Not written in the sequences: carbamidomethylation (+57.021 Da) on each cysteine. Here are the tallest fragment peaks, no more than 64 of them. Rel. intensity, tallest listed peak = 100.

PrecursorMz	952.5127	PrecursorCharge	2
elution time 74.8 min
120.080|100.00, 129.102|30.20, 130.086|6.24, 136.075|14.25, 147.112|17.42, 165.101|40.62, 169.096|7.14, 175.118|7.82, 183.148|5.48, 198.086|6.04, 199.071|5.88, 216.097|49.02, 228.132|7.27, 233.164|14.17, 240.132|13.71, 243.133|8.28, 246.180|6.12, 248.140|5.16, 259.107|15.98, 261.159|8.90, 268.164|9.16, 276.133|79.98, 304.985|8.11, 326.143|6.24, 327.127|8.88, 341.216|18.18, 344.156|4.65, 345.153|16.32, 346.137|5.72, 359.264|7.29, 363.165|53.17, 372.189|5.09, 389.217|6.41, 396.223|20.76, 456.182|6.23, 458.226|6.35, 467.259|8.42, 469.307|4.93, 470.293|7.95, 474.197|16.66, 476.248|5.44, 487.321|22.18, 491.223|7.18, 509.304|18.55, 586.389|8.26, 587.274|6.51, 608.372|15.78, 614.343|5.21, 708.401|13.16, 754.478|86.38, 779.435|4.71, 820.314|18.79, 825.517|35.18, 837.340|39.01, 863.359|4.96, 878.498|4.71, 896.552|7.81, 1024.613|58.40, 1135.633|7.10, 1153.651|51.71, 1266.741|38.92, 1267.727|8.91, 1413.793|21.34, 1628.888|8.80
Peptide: FQSQFLEAGAAPAVQLVK
Confidence: confident, 99%
Alternative assignments: none close
PTMs: none; Molecular formula: C88H138N22O25; Monoisotopic mass: 1903.0203 Da; Mass error: -5.0 ppm; Intensity explained: 81%; From protein: RNA polymerase II-associated protein 1 (Rpap1, Q80TE0); Taxon: Mus musculus
Peak assignments: 120.080 imm(F), 754.478 y(7), 276.133 b(2), 1024.613 y(11), 363.165 b(3), 1153.651 y(12), 216.097 QS internal, 1266.741 y(13), 825.517 y(8), 129.102 y(1)-H2O, 487.321 y(4), 1413.793 y(14), 396.223 PAVQ internal, 509.304 PAVQL internal, 341.216 VQL internal, 147.112 y(1), 474.197 b(4)-NH3, 345.153 b(3)-H2O, 259.107 b(2)-NH3, 608.372 PAVQLV internal, 233.164 FL-CO internal, 240.132 AAP internal, 268.164 PAV internal, 261.159 FL internal, 1628.888 y(16), 243.133 LE internal, 586.389 y(5), 470.293 y(4)-NH3, 896.552 y(9), 359.264 y(3), 228.132 VQ internal, 491.223 b(4), 169.096 AP internal, 1135.633 y(12)-H2O, 389.217 QFL internal, 326.143 QSQ-H2O internal, 130.086 y(1)-NH3, 246.180 y(2), 198.086 QS-H2O internal, 346.137 b(3)-NH3, 476.248 SQFL internal, 248.140 a(2), 469.307 y(4)-H2O, 344.156 QSQ internal

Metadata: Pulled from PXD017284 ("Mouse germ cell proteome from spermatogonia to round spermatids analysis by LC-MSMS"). Sampled organism(s): Mus musculus. The sample: material: male germ cells; fraction: fraction 4. Protein digestion was performed with trypsin. Mass spectrometer Q Exactive HF, fragmentation HCD.